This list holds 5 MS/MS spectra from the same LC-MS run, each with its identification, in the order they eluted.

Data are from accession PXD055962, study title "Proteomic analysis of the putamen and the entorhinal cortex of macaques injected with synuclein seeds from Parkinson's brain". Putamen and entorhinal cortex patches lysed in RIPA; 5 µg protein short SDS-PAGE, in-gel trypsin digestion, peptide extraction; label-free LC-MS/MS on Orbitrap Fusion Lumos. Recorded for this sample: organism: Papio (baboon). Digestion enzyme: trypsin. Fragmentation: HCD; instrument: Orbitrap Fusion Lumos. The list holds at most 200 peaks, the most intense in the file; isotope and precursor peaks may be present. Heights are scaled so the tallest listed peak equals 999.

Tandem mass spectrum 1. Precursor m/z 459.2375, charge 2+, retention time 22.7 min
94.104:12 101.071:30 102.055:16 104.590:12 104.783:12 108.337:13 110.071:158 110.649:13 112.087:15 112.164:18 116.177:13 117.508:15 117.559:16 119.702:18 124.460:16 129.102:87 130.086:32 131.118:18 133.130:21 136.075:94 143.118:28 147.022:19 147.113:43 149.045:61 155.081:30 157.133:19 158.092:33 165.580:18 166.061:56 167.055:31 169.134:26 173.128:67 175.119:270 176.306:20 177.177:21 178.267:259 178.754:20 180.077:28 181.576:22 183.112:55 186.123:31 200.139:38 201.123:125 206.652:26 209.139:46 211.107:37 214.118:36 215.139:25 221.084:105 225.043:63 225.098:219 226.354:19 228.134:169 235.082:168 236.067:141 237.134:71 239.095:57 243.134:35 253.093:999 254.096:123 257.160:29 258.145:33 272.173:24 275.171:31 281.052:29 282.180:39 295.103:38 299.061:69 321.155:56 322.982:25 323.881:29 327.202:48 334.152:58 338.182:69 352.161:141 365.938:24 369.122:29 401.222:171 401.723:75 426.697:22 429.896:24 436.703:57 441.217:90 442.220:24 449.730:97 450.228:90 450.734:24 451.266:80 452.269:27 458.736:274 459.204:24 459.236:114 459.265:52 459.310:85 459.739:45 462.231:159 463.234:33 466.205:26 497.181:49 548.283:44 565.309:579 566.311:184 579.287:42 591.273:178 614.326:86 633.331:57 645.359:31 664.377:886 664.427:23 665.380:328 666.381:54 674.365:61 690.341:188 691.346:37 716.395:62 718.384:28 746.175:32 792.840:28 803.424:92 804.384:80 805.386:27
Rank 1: LNVEGTER
ID confidence: 99%
Mods: none
Fragment annotation: 175.119: y1+ +R, 462.231: y4+ +GTE, 591.273: y5+ +E, 690.341: y6+ +V, 804.384: y7+ +N, 228.134: b2+ +LN, 327.202: b3+ +V, 158.092: y1-NH3+, 211.107: b2-NH3+, 200.139: a2+, 459.236: precursor++, 102.055: imm E, 112.087: imm R-NH3, 459.739: precursor++ iso1, 463.234: y4+ iso1, 691.346: y6+ iso1, 805.386: y7+ iso1

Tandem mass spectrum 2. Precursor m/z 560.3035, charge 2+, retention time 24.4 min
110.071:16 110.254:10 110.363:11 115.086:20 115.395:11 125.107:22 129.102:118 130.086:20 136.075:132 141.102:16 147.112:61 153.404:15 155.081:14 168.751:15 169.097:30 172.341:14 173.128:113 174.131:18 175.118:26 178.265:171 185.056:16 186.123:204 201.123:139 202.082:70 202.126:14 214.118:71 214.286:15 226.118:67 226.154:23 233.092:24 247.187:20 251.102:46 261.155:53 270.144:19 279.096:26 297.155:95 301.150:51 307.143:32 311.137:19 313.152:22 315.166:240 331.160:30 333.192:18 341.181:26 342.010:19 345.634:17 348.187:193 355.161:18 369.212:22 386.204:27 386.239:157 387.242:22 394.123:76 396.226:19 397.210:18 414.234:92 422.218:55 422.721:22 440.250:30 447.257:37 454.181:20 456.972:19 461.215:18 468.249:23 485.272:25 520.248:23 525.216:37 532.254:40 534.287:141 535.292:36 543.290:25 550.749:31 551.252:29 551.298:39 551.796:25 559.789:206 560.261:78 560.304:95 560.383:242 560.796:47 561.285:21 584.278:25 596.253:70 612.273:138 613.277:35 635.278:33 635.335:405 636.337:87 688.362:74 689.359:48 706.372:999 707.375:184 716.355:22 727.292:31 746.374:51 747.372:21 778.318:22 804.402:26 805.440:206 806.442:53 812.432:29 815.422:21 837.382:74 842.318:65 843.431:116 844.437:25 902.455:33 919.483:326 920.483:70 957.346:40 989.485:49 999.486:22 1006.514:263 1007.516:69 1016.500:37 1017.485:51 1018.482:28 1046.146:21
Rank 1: LSNVATSVSNK
ID confidence: 99%
Mods: none
Fragment annotation: 147.112: y1+ +K, 261.155: y2+ +N, 348.187: y3+ +S, 447.257: y4+ +V, 534.287: y5+ +S, 635.335: y6+ +T, 706.372: y7+ +A, 805.440: y8+ +V, 919.483: y9+ +N, 1006.514: y10+ +S, 201.123: b2+ +LS, 315.166: b3+ +N, 414.234: b4+ +V, 485.272: b5+ +A, 129.102: y1-H2O+, 130.086: y1-NH3+, 331.160: y3-NH3+, 688.362: y7-H2O+, 902.455: y9-NH3+, 989.485: y10-NH3+, 297.155: b3-H2O+, 396.226: b4-H2O+, 397.210: b4-NH3+, 468.249: b5-NH3+, 173.128: a2+, 386.239: a4+, 551.298: precursor-H2O++, 560.304: precursor++, 186.123: internal NV-CO, 202.082: internal SN, 214.118: internal NV, 301.150: internal SNV, 386.204: internal NVAT, 174.131: a2+ iso1, 202.126: b2+ iso1, 387.242: a4+ iso1, 535.292: y5+ iso1, 551.796: precursor-H2O++ iso1, 636.337: y6+ iso1, 689.359: y7-H2O+ iso1, 707.375: y7+ iso1, 806.442: y8+ iso1, 920.483: y9+ iso1, 1007.516: y10+ iso1
Likely also present: YDDMAAC[+57.0215]M[+15.9949]K, charge 2, m/z 560.71; its peaks: 279.096: b2+, 394.123: b3+, 454.181: y3+, 525.216: y4+, 596.253: y5+, 727.292: y6+, 842.318: y7+, 957.346: y8+

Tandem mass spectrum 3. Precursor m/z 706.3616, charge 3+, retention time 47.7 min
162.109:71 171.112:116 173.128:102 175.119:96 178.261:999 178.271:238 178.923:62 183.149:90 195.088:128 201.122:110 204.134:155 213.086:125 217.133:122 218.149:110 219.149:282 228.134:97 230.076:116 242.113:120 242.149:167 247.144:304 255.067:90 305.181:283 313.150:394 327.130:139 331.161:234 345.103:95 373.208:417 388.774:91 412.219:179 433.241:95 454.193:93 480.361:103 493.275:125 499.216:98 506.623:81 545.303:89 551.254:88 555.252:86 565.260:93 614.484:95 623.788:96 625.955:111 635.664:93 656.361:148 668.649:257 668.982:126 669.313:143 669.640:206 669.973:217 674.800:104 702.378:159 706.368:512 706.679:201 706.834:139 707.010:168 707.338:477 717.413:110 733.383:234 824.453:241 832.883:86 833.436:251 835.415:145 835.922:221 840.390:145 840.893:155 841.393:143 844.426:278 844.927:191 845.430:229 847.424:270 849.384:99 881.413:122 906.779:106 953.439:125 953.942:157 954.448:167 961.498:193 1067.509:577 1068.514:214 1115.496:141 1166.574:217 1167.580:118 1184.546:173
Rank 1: SATAVPTGLGATEQTQEGLTGK
ID confidence: 90%
Mods: none
Fragment annotation: 204.134: y2+ +GK, 305.181: y3+ +T, 833.436: y8+, 961.498: y9+ +Q, 844.426: y17++, 331.161: b4+, 201.122: y4-NH3++, 835.415: y17-H2O++, 835.922: y17-NH3++, 242.113: b3-H2O+, 313.150: b4-H2O+, 412.219: b5-H2O+, 228.134: internal GLG, 242.149: internal LGA, 844.927: y17++ iso1, 845.430: y17++ iso2

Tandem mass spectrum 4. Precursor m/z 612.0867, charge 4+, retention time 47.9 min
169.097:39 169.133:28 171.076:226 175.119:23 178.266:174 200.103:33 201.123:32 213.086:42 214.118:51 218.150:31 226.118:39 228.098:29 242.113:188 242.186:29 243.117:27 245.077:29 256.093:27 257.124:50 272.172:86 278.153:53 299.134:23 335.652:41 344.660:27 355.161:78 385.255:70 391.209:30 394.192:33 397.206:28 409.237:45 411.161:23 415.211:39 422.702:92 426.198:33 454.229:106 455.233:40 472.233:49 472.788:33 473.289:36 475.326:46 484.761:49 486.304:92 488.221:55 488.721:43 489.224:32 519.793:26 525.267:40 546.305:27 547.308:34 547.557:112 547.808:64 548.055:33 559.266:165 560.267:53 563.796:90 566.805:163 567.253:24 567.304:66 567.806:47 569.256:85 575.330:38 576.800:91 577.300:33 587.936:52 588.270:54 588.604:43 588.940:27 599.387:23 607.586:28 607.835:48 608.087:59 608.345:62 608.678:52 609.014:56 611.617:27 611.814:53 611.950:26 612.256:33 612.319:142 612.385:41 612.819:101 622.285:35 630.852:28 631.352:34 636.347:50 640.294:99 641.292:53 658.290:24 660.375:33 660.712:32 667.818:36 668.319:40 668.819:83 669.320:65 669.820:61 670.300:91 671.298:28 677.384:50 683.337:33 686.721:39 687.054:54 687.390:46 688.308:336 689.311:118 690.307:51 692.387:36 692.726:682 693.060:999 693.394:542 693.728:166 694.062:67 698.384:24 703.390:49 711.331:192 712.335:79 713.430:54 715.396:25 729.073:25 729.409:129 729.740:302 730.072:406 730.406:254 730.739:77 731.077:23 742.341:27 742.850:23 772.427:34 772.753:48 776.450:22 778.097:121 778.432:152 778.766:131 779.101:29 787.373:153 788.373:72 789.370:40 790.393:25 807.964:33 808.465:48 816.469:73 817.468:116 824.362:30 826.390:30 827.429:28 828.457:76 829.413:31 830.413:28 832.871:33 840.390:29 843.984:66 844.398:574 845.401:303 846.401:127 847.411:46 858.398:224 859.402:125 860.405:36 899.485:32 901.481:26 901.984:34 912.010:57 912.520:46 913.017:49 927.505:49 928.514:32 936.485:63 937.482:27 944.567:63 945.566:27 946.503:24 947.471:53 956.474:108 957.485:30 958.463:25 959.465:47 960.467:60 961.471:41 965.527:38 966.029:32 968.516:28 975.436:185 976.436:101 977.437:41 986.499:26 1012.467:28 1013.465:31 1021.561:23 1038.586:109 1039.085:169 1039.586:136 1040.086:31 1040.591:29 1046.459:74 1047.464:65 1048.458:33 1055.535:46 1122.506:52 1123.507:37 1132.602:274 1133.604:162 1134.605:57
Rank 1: [+42.0106]-AGAQPGVHALQLKPVC[+57.0215]VSDSLKK
ID confidence: 99%
Mods: acetylation on the N-terminus and carbamidomethylation on C16
Fragment annotation: 475.326: y4+, 677.384: y6+ +SD, 776.450: y7+ +V, 936.485: y8+ +C[+57.0215], 1132.602: y10+ +PV, 566.805: y10++, 630.852: y11++ +K, 807.964: y14++ +LQL, 912.010: y16++ +HA, 608.345: y16+++, 660.375: y18+++ +GV, 1038.586: y19++ +P, 692.726: y19+++, 778.097: y22+++ +GAQ, 171.076: b2+ +[+42.0106]-AG, 242.113: b3+ +A, 1055.535: b11-NH3+, 214.118: a3+, 607.586: precursor-H2O++++, 607.835: precursor-NH3++++, 257.124: internal GAQ, 391.209: internal PGVH, 575.330: internal PGVHAL, 658.290: internal PVC[+57.0215]VSD, 243.117: b3+ iso1, 567.304: y10++ iso1, 567.806: y10++ iso2, 608.087: precursor-NH3++++ iso1, 608.678: y16+++ iso1, 609.014: y16+++ iso2, 631.352: y11++ iso1, 660.712: y18+++ iso1, 693.060: y19+++ iso1, 693.394: y19+++ iso2, 693.728: y19+++ iso3, 778.432: y22+++ iso1, 778.766: y22+++ iso2, 779.101: y22+++ iso3, 808.465: y14++ iso1, 912.520: y16++ iso1, 913.017: y16++ iso2, 937.482: y8+ iso1, 1039.085: y19++ iso1, 1039.586: y19++ iso2, 1040.086: y19++ iso3, 1133.604: y10+ iso1, 1134.605: y10+ iso2
Likely also present: APQEVDAFMGVESGHMK, charge 3, m/z 611.61; its peaks: 169.097: b2+, 278.153: y2+, 415.211: y3+, 426.198: b4+, 472.233: y4+, 525.267: b5+, 559.266: y5+, 640.294: b6+, 688.308: y6+, 711.331: b7+, 787.373: y7+, 844.398: y8+, 858.398: b8+, 975.436: y9+, 1046.459: b10+, 1122.506: y10+

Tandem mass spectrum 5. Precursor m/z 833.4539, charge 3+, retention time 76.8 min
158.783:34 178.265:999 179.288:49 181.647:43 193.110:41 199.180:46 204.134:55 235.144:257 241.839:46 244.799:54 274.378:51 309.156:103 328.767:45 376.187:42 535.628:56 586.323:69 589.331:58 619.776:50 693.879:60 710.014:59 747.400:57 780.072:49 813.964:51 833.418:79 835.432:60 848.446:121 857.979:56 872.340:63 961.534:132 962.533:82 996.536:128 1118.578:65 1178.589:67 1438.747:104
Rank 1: FLDPLPASGITPGATVLTASGQTVGK
ID confidence: 90%
Mods: none
Fragment annotation: 204.134: y2+ +GK, 589.331: y6+, 747.400: y8+ +AS, 848.446: y9+ +T, 961.534: y10+ +L, 693.879: y15++, 376.187: b3+ +FLD, 586.323: b5+ +PL, 1438.747: b15+, 962.533: y10+ iso1